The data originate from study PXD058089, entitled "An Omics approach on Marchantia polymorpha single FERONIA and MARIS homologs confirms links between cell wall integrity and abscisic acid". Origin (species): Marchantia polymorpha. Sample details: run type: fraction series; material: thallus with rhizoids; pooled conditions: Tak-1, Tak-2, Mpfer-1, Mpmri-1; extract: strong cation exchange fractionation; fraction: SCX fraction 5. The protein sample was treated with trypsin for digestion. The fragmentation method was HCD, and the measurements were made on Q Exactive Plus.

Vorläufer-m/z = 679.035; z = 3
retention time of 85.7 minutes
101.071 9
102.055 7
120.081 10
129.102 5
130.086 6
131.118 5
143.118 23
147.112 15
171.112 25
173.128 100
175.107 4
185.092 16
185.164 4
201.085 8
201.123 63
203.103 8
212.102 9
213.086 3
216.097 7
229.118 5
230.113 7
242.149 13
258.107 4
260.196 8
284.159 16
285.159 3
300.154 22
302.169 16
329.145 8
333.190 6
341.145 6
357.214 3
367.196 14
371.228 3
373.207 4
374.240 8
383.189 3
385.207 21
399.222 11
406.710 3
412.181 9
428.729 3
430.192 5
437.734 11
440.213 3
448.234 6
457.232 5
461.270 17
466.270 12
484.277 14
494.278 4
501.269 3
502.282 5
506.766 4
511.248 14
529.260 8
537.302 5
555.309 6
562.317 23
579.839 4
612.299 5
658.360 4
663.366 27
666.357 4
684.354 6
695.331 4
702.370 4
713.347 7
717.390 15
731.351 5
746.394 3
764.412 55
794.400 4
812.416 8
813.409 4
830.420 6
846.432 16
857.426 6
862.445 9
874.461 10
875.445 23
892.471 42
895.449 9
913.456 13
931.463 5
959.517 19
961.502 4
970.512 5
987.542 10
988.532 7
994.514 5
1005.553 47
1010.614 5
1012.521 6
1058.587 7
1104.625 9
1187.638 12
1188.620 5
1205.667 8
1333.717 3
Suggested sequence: SLTTVAEQTVLQTTTSNLK
Probability correct: 0.99
Modified residues: none
Chemical formula: C86H151N23O33
Calculated monoisotopic mass: 2034.0845 Da
Bond coverage: 15 of 18
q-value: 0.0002
Protein's organism: Marchantia polymorpha
Neutral mass: 2034.083 Da
Fragment matches:
101.071,immonium Q
102.055,immonium E
129.102,y1-H2O
130.086,y1-NH3
143.118,int. VA-CO
147.112,y1
171.112,int. VA
173.128,a2
175.107,int. TT-CO
185.092,int. TT-H2O
201.085,int. AE
201.123,b2
203.103,int. TT
212.102,int. QT-H2O
230.113,int. QT
242.149,int. LQ
258.107,int. EQ
260.196,y2
284.159,b3-H2O
300.154,int. VAE
302.169,b3
329.145,int. AEQ
357.214,y3-NH3
373.207,int. TTVA
374.240,y3
385.207,b4-H2O
430.192,int. AEQT
437.734,y8-H2O++
461.270,y4
484.277,b5-H2O
494.278,y9-H2O++
502.282,b5
555.309,b6-H2O
562.317,y5
658.360,y12-H2O++
663.366,y6
684.354,b7-H2O
702.370,b7
746.394,y7-H2O
764.412,y7
812.416,b8-H2O
830.420,b8
874.461,y8-H2O
875.445,y8-NH3
892.471,y8
913.456,b9-H2O
931.463,b9
987.542,y9-H2O
988.532,y9-NH3
1005.553,y9
1012.521,b10-H2O
1104.625,y10
1205.667,y11
1333.717,y12